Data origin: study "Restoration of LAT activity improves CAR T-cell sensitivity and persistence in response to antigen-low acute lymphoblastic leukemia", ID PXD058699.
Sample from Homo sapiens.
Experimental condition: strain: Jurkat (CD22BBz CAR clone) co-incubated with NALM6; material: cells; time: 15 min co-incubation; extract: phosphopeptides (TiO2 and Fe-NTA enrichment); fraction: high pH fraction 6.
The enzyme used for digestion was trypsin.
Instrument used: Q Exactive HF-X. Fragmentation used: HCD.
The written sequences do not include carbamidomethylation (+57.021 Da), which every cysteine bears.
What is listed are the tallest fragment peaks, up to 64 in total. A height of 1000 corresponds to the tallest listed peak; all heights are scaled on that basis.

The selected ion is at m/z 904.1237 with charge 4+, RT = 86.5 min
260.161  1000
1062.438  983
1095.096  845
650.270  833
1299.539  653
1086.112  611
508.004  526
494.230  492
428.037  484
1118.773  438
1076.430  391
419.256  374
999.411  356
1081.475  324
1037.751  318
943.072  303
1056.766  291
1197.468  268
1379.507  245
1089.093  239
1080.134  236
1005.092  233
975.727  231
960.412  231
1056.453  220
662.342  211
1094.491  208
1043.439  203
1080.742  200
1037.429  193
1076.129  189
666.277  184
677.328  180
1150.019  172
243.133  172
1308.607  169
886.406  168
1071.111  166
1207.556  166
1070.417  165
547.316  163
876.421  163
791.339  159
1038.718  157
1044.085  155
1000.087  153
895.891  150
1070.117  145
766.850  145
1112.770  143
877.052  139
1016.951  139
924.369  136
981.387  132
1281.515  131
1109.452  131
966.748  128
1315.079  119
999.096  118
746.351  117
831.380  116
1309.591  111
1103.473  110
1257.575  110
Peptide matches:
1. TR(+6.02)DDGDEEGLLTHSEEELEHSQDT(+79.97)DADDGALQ (prob. 80%)
2. TR(+6.02)DDGDEEGLLTHSEEELEHS(+79.97)QDTDADDGALQ (prob. 20%)
Localization is not certain.
Source protein: RNA-binding protein Raly (RALY, Q9UKM9) | Organism: Homo sapiens | Observed mass: 3612.466 Da
Annotated peaks, taking the likeliest candidate: 243.133 is y_2-NH3 | 260.161 is y_2 | 494.230 is b_4 | 666.277 is b_6 | 766.850 is b_14²⁺ | 831.380 is b_15²⁺ | 877.052 is b_23³⁺ | 895.891 is b_16²⁺ | 924.369 is b_8 | 960.412 is b_17²⁺ | 975.727 is b_25³⁺ | 981.387 is b_9 | 999.411 is b_26³⁺ | 1016.951 is b_18²⁺ | 1037.751 is b_27³⁺ | 1081.475 is b_19²⁺ | 1095.096 is b_29³⁺ | 1118.773 is b_30³⁺ | 1150.019 is b_20²⁺ | 1207.556 is b_11 | 1257.575 is b_22²⁺ | 1308.607 is b_12 | 1315.079 is b_23²⁺